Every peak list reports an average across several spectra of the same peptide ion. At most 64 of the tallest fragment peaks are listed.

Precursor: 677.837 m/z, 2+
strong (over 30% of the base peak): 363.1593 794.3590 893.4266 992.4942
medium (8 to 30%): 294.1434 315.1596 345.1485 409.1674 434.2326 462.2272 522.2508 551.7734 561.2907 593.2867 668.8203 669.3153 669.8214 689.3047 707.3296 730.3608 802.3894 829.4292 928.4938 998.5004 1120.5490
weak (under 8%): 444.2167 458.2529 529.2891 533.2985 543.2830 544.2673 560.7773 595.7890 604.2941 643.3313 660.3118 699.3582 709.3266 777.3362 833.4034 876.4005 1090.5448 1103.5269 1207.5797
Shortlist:
- FSQVVSNALDM(ox)K (confidence 0.99)
PTMs: oxidation on M11 | Molecular formula: C58H95N15O20S | Calculated monoisotopic mass: 1353.6599 Da | Backbone bonds with an ion: 10 of 11
Peaks accounted for: {"y2": 294.1434, "int SQV": 315.1596, "b3-18": 345.1485, "b3": 363.1593, "y3": 409.1674, "a4": 434.2326, "b4-18": 444.2167, "y4-64": 458.2529, "b4": 462.2272, "y4": 522.2508, "y5-64": 529.2891, "a5": 533.2985, "b5-18": 543.2830, "b5-17": 544.2673, "y10-18^2+": 551.7734, "y10^2+": 560.7773, "b5": 561.2907, "y5": 593.2867, "y11^2+": 604.2941, "y6-64": 643.3313, "prec-18^2+": 668.8203, "prec-17^2+": 669.3153, "y6": 707.3296, "y7-64": 730.3608, "y7-17": 777.3362, "y7": 794.3590, "y8-64": 829.4292, "b8": 833.4034, "y8-17": 876.4005, "y8": 893.4266, "y9-64": 928.4938, "y9": 992.4942, "y10-17": 1103.5269, "y10": 1120.5490, "y11": 1207.5797}

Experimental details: organism=Zea mays. For these spectra the fragmentation method was CID.